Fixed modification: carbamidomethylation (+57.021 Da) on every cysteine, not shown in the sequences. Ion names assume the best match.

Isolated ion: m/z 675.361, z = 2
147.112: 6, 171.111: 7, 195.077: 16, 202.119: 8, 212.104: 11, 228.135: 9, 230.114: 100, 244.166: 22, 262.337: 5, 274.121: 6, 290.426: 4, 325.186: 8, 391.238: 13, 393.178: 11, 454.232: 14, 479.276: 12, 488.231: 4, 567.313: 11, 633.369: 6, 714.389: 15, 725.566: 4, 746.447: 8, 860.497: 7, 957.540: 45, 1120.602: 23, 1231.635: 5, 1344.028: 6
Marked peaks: 230.114 = b2, 957.540 = y8, 1120.602 = y9, 244.166 = y2, 714.389 = int PNIEIF, 454.232 = int PNIE, 391.238 = y3, 479.276 = y8^2, 567.313 = int PNIEI, 212.104 = b2-H2O, 393.178 = b3, 228.135 = int NI, 746.447 = y6, 202.119 = a2, 325.186 = int PNI, 860.497 = y7, 633.369 = y5, 147.112 = y1, 1231.635 = y10-NH3
Top candidate: TQYPNIEIFPK, almost certain
Modified residues: none; Molecular formula: C64H96N14O18; Calculated monoisotopic mass: 1348.7027 Da; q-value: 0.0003

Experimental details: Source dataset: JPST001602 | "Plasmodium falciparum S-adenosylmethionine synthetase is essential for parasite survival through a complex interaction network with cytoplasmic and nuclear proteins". Sample conditions: organism: Plasmodium falciparum; strain: NF54; extract: streptavidin pull-down of biotinylated proteins; method: nanoLC-MS/MS Orbitrap Exploris 480 DDA positive mode. Digested with trypsin. Peptides were fragmented with HCD.